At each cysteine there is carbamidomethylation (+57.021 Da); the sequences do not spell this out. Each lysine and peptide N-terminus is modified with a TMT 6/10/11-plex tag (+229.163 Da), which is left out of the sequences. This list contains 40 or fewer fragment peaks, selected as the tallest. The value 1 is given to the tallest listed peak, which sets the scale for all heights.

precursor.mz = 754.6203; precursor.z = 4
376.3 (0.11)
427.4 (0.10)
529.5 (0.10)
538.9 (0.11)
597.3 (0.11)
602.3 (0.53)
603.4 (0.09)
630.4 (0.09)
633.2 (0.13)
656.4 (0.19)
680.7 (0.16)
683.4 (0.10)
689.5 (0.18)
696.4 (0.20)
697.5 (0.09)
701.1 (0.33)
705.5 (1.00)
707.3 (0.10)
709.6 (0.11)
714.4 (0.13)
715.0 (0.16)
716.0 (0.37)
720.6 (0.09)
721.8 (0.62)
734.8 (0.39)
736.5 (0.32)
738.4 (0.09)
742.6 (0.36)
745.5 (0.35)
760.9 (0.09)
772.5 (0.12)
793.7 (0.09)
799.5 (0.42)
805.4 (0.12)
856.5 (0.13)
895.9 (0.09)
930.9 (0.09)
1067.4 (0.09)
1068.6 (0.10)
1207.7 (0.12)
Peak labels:
m/z 376.3: y1
m/z 602.3: y3
m/z 603.4: y3 isotope
m/z 630.4: b4
m/z 683.4: b5-H2O
m/z 734.8: b12^2
m/z 742.6: b13-H3PO4^2
m/z 772.5: y16^3
m/z 856.5: b14^2
m/z 1207.7: b18^2
Peptide call: VSTLAGPSS[Phospho]DDENEEESKPEK
Match confidence: 0.35
Also possible: VSTLAGPS[Phospho]SDDENEEESKPEK (0.30); VS[Phospho]TLAGPSSDDENEEESKPEK (0.15); VST[Phospho]LAGPSSDDENEEESKPEK (0.05); another sequence or form (0.15)
Protein: E3 ubiquitin-protein ligase HECTD1 (HECTD1, Q9ULT8); Location: 624-644; Species: Homo sapiens; Precursor neutral mass: 3014.452 Da

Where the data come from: The sample under study is from Homo sapiens. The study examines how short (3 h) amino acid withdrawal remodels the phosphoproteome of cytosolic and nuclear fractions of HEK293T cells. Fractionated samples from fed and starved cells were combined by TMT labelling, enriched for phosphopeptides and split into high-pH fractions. Recorded for this sample: strain: HEK293T; material: cells; extract: phosphopeptide enrichment (Fe-NTA); fraction: 5. Digestion was done with trypsin. Setup: Orbitrap Fusion Lumos, CID. Fragment tolerance: 0.5 m/z.